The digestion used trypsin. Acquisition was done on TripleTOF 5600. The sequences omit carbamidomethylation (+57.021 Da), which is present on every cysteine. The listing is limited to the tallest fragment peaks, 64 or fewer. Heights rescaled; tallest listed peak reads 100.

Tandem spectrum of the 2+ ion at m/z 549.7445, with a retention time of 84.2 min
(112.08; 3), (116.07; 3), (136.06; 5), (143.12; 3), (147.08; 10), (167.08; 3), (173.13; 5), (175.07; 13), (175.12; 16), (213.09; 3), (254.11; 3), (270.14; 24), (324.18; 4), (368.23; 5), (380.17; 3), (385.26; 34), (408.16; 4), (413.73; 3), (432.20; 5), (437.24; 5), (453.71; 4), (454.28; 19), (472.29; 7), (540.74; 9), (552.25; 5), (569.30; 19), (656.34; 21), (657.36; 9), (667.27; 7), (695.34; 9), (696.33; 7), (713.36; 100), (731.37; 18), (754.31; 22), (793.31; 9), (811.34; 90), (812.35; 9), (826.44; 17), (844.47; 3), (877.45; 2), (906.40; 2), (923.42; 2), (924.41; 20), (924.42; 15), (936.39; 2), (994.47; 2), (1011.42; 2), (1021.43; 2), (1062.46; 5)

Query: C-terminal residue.
R, arginine.

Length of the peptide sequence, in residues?
The peptide is 10 residues long.

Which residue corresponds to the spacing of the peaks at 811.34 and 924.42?
A difference of 113.08 is observed; it matches leucine or isoleucine (L/I), residue mass 113.08.

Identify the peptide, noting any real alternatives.
SSLGSDS[Phospho]PLR
Confidence: confident, 99%
Other possibilities: -

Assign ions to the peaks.
a2 (147.08), b2 (175.07), y1 (175.12), b3-H2O (270.14), y3-NH3 (368.23), y3 (385.26), y8-H3PO4(2+) (413.73), b5 (432.20), y4-H3PO4 (454.28), precursor-H2O(2+) (540.74), y4 (552.25), y5-H3PO4 (569.30), y6-H3PO4 (656.34), y5 (667.27), y7-H3PO4 (713.36), y6 (754.31), y7 (811.34), y8-H3PO4 (826.44), y8-H2O (906.40), y8 (924.42)

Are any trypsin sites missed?
No, none.

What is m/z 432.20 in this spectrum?
m/z: 432.20 | Ion: b5 | Description: the first 5 residues (SSLGS), charge 1+

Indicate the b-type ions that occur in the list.
b2 and b5.

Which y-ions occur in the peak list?
y1, y3, y4, y5, y6, y7 and y8.